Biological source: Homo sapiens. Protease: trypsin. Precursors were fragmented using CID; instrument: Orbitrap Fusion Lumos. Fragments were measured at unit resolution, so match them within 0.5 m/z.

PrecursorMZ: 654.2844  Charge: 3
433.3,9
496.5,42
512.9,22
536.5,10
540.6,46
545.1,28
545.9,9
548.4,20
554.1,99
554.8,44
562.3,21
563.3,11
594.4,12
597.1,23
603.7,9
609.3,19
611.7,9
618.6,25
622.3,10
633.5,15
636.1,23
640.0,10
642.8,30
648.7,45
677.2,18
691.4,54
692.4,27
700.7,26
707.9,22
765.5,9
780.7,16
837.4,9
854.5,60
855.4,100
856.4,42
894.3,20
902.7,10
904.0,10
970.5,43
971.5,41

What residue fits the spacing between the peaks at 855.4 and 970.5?
Measured gap 115.1 versus residue mass 115.0: a match to aspartate (D).

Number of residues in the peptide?
A total of 13 residues.

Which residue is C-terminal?
Arginine (R)

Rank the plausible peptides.
1. [TMT6plex]-YSEMDDHYEC[Carbamidomethyl]LNR	99%

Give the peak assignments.
855.4 = b5, 554.1 = y8++ or b7++, 854.5 = y6, 691.4 = y5, 648.7 = parent-H2O+++, 970.5 = b6, 496.5 = y7++, 856.4 = b5 isotope, 692.4 = y5 isotope, 700.7 = b9++, 636.1 = b8++, 562.3 = y4, 609.3 = b3